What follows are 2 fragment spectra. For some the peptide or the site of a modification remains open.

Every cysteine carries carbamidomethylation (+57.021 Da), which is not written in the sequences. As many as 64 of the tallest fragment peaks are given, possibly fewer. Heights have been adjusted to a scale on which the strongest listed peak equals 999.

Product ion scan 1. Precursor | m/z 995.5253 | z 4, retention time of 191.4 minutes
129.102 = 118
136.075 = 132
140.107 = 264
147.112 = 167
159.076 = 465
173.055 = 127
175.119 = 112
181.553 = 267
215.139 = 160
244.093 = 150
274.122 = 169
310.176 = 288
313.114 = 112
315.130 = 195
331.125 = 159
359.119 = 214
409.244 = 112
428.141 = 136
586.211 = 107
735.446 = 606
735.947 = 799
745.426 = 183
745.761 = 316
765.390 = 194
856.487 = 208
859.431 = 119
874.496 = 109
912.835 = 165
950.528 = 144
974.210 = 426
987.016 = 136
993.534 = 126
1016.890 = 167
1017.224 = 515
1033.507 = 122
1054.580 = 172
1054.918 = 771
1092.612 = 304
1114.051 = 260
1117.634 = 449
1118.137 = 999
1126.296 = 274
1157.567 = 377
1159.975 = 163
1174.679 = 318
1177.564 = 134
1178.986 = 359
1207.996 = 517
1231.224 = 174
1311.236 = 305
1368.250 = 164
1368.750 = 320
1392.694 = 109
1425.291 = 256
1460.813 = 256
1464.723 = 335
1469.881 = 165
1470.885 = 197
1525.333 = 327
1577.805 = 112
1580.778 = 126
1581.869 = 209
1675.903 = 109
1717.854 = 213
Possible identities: {"DGNASGTTLLEALDCILPPTRPTDKPLRLPLQ(+0.98)DVYK": "75%"}
Measured neutral mass: 3978.072 Da
Peaks accounted for: 1118.14: y19++, 735.95: y12++, 1054.92: y27+++, 1208.00: y32+++, 1017.22: y26+++, 159.08: int. AS, 974.21: y25+++, 1178.99: y31+++, 1525.33: y26++, 1368.75: y23++, 1174.68: y20++, 745.76: y19+++, 1311.24: y22++, 1092.61: y28+++, 310.18: y2+, 1126.30: y29+++, 1425.29: y24++, 1460.81: y25++, 1581.87: y27++, 1470.89: y12+, 1231.22: y21++, 274.12: int. CI, 147.11: y1+, 912.84: y23+++, 1159.98: y30+++, 215.14: int. TL, 950.53: y24+++, 428.14: b5-NH3+, 136.08: immonium Y, 173.06: b2+, 129.10: y1-H2O+, 409.24: y3+, 874.50: y22+++, 586.21: b7-NH3+

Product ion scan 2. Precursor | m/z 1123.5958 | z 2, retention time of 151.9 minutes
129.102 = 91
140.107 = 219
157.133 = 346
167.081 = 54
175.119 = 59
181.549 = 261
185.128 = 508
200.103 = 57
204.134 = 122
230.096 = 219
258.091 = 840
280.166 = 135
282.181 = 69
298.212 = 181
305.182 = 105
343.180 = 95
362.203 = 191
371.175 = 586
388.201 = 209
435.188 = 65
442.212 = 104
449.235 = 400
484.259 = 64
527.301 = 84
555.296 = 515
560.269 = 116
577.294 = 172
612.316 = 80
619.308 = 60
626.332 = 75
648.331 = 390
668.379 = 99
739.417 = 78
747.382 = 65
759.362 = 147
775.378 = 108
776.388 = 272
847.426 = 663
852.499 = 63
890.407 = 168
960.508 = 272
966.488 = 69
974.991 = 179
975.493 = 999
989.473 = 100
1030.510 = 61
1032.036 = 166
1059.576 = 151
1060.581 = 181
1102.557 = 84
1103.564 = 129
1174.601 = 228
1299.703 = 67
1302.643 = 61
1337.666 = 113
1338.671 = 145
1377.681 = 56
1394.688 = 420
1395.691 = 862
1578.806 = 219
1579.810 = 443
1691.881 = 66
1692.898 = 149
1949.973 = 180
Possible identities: {"AILPCIK(+56.03)GYDVIAQAQSGTGK": "70%", "AIIPCIK(+56.03)GYDVIAQAQSGTGK": "20%"}
Measured neutral mass: 2245.177 Da
Peaks accounted for for the leading candidate: 258.09: int. PC, 847.43: y9+, 371.18: int. LPC, 555.30: b5+, 185.13: b2+, 1394.69: y14+, 449.24: y5+, 648.33: y7+, 157.13: a2+, 960.51: y10+, 776.39: y8+, 1174.60: y12+, 230.10: int. PC-CO, 1578.81: y15+, 362.20: y4+, 298.21: b3+, 1060.58: y11+ M+1, 974.99: y18++, 577.29: y6+, 1059.58: y11+, 759.36: y8-NH3+, 1338.67: y13+ M+1, 204.13: y2+, 560.27: y6-NH3+, 1337.67: y13+, 775.38: int. PCIK(+56.03)GY, 305.18: y3+, 668.38: b6+, 129.10: y1-H2O+, 527.30: a5+, 612.32: int. PCIK(+56.03)G, 1691.88: y16+, 435.19: int. GYDV, 484.26: int. ILPC, 852.50: b7+, 200.10: int. AQ

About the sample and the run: Species listed for the study: Escherichia coli and Homo sapiens. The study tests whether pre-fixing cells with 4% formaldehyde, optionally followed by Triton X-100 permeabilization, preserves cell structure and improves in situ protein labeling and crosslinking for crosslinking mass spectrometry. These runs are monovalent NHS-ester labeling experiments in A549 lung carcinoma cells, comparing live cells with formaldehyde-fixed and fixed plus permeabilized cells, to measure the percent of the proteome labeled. Recorded for this sample: strain: A549; material: cells; treatment: 4% formaldehyde fixation; dose: 1 mM labeling reagent; time: 30 min labeling; medium: Ham's F-12K with 10% FBS. enzyme=trypsin. Peptides were fragmented with HCD and the spectra were recorded on Orbitrap Eclipse.